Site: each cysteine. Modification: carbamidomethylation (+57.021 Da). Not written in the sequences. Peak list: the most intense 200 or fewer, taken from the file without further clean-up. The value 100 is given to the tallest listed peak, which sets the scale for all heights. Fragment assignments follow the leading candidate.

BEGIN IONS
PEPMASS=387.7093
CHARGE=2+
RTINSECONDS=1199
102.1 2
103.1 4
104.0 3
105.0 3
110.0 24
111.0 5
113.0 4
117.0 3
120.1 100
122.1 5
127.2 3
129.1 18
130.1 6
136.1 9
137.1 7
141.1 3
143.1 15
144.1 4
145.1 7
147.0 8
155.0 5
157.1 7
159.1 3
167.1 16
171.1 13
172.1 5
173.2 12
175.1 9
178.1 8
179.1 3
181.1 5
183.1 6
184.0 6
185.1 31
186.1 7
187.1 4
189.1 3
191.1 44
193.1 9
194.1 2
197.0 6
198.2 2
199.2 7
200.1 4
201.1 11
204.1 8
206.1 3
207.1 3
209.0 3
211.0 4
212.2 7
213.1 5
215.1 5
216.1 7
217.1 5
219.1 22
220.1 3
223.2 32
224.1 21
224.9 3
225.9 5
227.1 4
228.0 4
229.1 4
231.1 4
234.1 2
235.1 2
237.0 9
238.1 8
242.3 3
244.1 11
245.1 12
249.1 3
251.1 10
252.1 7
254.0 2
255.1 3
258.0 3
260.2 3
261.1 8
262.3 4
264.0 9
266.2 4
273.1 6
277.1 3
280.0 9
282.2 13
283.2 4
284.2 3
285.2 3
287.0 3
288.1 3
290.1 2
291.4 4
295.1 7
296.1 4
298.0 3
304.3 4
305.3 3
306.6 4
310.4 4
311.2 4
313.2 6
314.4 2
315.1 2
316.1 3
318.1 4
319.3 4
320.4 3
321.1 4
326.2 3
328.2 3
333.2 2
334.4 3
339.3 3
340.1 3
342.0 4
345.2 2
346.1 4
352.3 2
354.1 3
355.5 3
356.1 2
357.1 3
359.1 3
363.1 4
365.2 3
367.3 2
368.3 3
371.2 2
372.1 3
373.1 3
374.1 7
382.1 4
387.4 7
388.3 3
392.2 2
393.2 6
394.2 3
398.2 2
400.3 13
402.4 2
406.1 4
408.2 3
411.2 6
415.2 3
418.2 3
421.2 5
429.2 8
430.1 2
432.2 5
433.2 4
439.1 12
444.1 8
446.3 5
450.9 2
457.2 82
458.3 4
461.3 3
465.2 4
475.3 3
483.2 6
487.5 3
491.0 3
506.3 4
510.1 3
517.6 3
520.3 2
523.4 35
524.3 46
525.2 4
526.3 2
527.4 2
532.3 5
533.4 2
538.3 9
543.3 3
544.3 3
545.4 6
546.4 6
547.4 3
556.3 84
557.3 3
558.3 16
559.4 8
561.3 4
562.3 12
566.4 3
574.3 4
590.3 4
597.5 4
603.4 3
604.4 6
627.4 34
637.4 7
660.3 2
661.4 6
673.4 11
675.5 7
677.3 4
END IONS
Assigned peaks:
- 185.1: y1 +R[Label:13C(6)15N(4)]
- 313.2: y3 +GA
- 400.3: y4 +S
- 457.2: y5 +G
- 556.3: y6 +V
- 627.4: y7 +A
- 219.1: b2 +FA
- 590.3: b7
- 167.1: y1-H2O
- 538.3: y6-H2O
- 201.1: b2-H2O
- 191.1: a2
- 562.3: a7
- 458.3: y5 isotope
- 557.3: y6 isotope
Sequence: FAVGSGAR[Label:13C(6)15N(4)] - near certain, 99%
Mods: a heavy SILAC label on R8; Calculated monoisotopic mass: 773.4060 Da; Precursor error: -2.5 ppm; Matched intensity: 25%; Protein match: Actin-related protein 2/3 complex subunit 1A (ARPC1A, Q92747); Position in protein: 111-118; Measured neutral mass: 773.404 Da; Order not fixed by the main ion series: G6-A7

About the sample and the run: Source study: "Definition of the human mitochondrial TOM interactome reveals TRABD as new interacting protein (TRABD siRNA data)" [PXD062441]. Sample origin: Homo sapiens. Sample details: strain: HEK293 Flp-In T-REx; material: whole cell lysate; medium: SILAC DMEM high glucose with 10% dialyzed FBS; time: 72 h after siRNA transfection; silac mix: TRABD siRNA versus non-targeting siRNA. Digest: trypsin. Fragment spectra were generated by HCD and measured on Orbitrap Ascend. Low-resolution MS/MS; allow 0.5 m/z on fragment masses.